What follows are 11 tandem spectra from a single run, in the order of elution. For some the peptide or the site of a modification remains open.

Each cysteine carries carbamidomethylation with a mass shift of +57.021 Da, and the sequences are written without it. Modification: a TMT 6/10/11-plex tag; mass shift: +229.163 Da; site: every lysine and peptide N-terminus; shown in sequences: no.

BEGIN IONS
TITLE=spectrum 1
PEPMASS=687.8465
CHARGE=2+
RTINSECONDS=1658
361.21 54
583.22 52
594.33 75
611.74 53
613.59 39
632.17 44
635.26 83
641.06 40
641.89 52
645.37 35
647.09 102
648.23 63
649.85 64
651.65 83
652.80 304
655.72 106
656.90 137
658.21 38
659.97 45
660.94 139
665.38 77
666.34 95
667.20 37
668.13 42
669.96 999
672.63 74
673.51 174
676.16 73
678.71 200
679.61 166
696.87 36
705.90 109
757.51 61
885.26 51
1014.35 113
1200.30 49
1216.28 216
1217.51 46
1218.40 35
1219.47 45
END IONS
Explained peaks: 361.21 -> y3, 594.33 -> b3, 757.51 -> b4, 885.26 -> b5, 1014.35 -> b6, 678.71 -> precursor-H2O++
Rank 1: SYNYQEVSR [90%]
Formula: C57[13C]4H92N15[15N]O20
Intensity explained: 13%

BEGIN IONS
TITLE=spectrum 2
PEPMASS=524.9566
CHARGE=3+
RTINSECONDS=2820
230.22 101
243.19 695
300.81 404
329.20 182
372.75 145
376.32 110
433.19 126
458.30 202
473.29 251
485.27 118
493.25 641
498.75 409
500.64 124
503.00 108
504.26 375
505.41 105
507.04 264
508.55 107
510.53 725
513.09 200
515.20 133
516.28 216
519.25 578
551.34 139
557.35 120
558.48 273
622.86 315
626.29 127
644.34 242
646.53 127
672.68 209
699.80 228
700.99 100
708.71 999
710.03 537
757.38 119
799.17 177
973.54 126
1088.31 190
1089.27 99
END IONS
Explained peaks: 485.27 -> y4, 243.19 -> y4++, 300.81 -> y5++, 508.55 -> y9++, 558.48 -> y10++, 372.75 -> y10+++, 458.30 -> b2, 557.35 -> b3, 644.34 -> b4, 757.38 -> b5, 973.54 -> b7, 699.80 -> b11++, 626.29 -> b4-H2O, 329.20 -> y3 or b1, 622.86 -> y11++ or b9++, 519.25 -> precursor-H2O+++
Rank 1: VEVSLSEDRGPR [99%]
Formula: C63[13C]4H114N19[15N]O23
Intensity explained: 38%

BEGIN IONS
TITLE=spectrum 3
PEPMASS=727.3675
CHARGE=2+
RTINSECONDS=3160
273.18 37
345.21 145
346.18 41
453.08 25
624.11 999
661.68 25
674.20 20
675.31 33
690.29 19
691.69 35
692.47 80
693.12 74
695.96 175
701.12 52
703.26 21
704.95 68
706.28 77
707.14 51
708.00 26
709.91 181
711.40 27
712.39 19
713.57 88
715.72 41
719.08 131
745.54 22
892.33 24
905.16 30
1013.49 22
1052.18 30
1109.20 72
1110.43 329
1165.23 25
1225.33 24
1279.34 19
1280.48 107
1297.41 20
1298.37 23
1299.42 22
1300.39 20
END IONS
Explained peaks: 713.57 -> y5, 345.21 -> b1, 273.18 -> y2-NH3
Rank 1: DPQGNYFIDR [90%]
Formula: C62[13C]4H97N16[15N]O20
Intensity explained: 8%

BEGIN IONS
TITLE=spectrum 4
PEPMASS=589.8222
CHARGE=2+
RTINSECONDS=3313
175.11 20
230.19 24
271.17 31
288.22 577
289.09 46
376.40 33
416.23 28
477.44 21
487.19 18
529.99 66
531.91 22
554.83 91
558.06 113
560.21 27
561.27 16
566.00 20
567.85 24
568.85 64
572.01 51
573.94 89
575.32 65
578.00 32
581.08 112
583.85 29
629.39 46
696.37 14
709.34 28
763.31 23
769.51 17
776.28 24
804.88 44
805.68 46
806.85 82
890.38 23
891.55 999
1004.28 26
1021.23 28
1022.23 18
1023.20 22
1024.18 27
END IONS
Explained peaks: 175.11 -> y1, 288.22 -> y2, 763.31 -> y7, 416.23 -> b2, 487.19 -> b3, 558.06 -> b4, 629.39 -> b5, 776.28 -> b6, 891.55 -> b7, 271.17 -> y2-NH3, 581.08 -> precursor-H2O++
Rank 1: GEAAAFDLR [99%]
Formula: C49[13C]4H84N13[15N]O16
Intensity explained: 65%

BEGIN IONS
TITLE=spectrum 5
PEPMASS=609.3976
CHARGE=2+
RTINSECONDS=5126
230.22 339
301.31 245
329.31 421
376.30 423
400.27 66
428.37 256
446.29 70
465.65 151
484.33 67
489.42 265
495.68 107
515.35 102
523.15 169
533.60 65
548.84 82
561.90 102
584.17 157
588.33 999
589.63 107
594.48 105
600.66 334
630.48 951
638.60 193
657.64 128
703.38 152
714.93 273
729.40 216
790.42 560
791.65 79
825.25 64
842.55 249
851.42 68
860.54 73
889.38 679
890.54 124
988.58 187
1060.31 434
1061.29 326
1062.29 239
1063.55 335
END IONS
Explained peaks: 376.30 -> y1, 489.42 -> y2, 588.33 -> y3, 703.38 -> y4, 790.42 -> y5, 889.38 -> y6, 329.31 -> b1, 428.37 -> b2, 515.35 -> b3, 630.48 -> b4, 729.40 -> b5, 842.55 -> b6, 301.31 -> a1, 400.27 -> a2, 600.66 -> precursor-H2O++, 890.54 -> y6 13C
Rank 1: VVSDVLK [99%]
Formula: C50[13C]8H102N10[15N]2O15
Intensity explained: 61%

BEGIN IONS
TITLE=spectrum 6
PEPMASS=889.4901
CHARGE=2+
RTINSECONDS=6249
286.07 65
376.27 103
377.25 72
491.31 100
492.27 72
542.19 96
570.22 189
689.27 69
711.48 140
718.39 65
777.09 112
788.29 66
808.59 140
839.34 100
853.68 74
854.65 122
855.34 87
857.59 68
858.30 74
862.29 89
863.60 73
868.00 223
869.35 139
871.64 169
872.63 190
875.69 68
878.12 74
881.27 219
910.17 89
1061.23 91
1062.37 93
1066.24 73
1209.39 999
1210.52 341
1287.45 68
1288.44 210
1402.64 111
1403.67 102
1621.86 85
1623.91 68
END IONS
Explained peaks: 376.27 -> y1, 862.29 -> y5, 1287.45 -> y10, 491.31 -> b2, 788.29 -> b5, 1402.64 -> b11, 570.22 -> b3-H2O, 689.27 -> a4, 881.27 -> precursor-NH3++, 1403.67 -> b11 13C
Rank 1: FNPEAGANCLVK [99%]
Formula: C73[13C]8H130N18[15N]2O22S
Intensity explained: 21%

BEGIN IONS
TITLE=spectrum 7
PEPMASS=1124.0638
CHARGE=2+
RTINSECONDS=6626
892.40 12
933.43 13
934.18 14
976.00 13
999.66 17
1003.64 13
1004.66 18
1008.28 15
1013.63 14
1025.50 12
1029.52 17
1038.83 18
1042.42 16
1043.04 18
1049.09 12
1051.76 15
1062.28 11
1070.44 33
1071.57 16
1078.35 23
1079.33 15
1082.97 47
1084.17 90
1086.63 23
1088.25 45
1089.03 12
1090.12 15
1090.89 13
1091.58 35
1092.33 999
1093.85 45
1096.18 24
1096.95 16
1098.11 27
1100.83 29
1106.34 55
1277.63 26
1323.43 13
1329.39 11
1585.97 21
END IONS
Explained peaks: none made
Rank 1: LQQGYNAM(ox)GFSQGGQFLR [60%]

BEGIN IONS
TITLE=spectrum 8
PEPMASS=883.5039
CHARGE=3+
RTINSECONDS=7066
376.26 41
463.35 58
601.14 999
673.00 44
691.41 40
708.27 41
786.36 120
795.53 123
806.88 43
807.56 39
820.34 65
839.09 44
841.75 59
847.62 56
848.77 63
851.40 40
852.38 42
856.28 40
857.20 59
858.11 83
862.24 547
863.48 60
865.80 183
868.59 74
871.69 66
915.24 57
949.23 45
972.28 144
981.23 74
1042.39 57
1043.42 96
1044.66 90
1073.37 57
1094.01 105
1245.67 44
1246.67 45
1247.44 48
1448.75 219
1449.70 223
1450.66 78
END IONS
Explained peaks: 376.26 -> y1, 463.35 -> y2, 691.41 -> y4, 820.34 -> y5, 1448.75 -> y11, 601.14 -> b7++, 915.24 -> b13++, 1094.01 -> b16++, 1246.67 -> y9-H2O, 1449.70 -> y11 13C
Rank 1: LGINKTDPSTLTEEEVSK [90%]
Formula: C107[13C]12H201N24[15N]3O39
Intensity explained: 42%

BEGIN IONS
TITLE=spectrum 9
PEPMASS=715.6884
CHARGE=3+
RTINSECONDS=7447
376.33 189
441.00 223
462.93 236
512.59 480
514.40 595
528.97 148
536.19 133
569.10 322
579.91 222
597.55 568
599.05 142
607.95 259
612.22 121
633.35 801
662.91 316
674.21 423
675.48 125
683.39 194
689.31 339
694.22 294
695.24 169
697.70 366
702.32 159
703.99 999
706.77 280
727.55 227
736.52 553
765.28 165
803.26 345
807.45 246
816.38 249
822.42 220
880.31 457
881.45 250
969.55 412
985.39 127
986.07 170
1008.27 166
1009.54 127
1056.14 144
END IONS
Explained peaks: 514.40 -> y4, 674.21 -> y5, 803.26 -> y6, 765.28 -> b5, 822.42 -> b6, 969.55 -> b7, 528.97 -> b8++, 607.95 -> b10++, 736.52 -> b12++, 816.38 -> b13++, 986.07 -> b16++, 579.91 -> y10-H2O++, 599.05 -> b10-H2O++, 727.55 -> b12-H2O++, 807.45 -> b13-H2O++
Rank 1: TFSSLGFSGTQECPELR [90%]
Formula: C90[13C]4H146N23[15N]O31S
Intensity explained: 37%

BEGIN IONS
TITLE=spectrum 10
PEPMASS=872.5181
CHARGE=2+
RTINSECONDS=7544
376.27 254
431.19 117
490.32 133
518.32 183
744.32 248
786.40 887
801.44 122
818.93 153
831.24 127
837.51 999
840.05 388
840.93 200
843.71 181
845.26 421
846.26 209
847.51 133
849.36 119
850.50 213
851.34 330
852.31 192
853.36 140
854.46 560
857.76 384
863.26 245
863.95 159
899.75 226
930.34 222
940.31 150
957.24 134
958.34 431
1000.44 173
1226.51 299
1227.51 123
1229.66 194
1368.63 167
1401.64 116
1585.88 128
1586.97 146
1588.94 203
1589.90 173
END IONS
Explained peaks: 376.27 -> y1, 786.40 -> y5, 1000.44 -> y7, 1226.51 -> y9, 431.19 -> b3, 518.32 -> b4, 744.32 -> b6, 845.26 -> b7, 958.34 -> b8, 1368.63 -> b12, 940.31 -> b8-H2O, 490.32 -> a4, 863.26 -> precursor-H2O++, 846.26 -> b7 13C, 1227.51 -> y9 13C
Rank 1: GGSSPETLPSLLK [99%]
Formula: C72[13C]8H136N16[15N]2O24
Intensity explained: 40%

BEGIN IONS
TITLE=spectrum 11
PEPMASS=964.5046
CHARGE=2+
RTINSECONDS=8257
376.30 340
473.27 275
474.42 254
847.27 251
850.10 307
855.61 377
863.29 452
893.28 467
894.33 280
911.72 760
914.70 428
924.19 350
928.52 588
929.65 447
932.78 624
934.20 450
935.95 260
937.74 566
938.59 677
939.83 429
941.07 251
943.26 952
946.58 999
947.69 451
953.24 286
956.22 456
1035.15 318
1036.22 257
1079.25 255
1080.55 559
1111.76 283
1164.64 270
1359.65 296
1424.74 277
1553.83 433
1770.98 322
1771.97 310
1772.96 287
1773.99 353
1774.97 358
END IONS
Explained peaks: 376.30 -> y1, 893.28 -> y5, 1079.25 -> y6, 956.22 -> precursor-NH3++, 894.33 -> y5 13C
Rank 1: TNGSFLWCEVEK [90%]
Formula: C81[13C]8H136N18[15N]2O25S
Intensity explained: 11%

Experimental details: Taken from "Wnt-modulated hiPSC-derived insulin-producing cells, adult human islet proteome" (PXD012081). Organism(s): Homo sapiens. The study tests whether modulating Wnt signalling (WNT3A, WNT4, WNT5A, WNT5B, WNT5A plus WNT5B, or the tankyrase inhibitor G007-LK) helps hiPSC-derived stage 7 insulin-producing cells mature toward adult human islets. Cells from three hiPSC lines at stages S6, S7 day 7, S7 day 14 and Wnt-modulated S7 cells, together with pooled adult human islets, were compared by TMT 11-plex global proteomics. Each LC-MS run is one basic-pH fraction of a multiplexed pool, so each run holds all conditions. Recorded for this sample: run type: fraction series; material: hiPSC-derived pancreatic endocrine cells and adult pancreatic islets (mixed in TMT pool); extract: basic pH reversed-phase peptide fraction. Proteolytic enzyme: trypsin. Run on Orbitrap Fusion, fragmented with CID. Fragment m/z values are accurate only to about 0.5.